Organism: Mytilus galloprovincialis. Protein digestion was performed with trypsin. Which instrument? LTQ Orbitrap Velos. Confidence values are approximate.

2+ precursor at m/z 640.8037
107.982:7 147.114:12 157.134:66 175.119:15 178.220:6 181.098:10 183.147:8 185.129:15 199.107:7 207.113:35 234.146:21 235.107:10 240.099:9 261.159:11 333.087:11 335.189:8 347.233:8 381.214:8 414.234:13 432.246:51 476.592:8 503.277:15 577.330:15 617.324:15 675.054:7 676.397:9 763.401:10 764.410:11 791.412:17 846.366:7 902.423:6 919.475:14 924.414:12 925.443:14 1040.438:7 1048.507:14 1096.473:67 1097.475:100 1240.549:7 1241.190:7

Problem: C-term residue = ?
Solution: Lysine [K].

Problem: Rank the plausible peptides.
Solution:
1. AIGDC[Carbamidomethyl]FNAPTSK	99%

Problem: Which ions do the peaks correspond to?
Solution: 147.11 [y1] | 157.13 [a2] | 181.10 [int. PT-H2O] | 185.13 [b2] | 199.11 [int. PT] | 234.15 [y2] | 333.09 [int. GDC[Carbamidomethyl]] | 335.19 [y3] | 414.23 [y4-H2O] | 432.25 [y4] | 503.28 [y5] | 617.32 [y6] | 924.41 [y8] | 1096.47 [y10]

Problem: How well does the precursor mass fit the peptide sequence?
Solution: The deviation from the calculated m/z of 640.8006 is +4.8 ppm.

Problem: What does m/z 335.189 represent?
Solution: Ion y3 is the peak at m/z 335.189: the last 3 residues (TSK), charge 1+.

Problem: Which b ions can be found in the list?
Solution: b2.

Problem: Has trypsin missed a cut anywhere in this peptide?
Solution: There are none.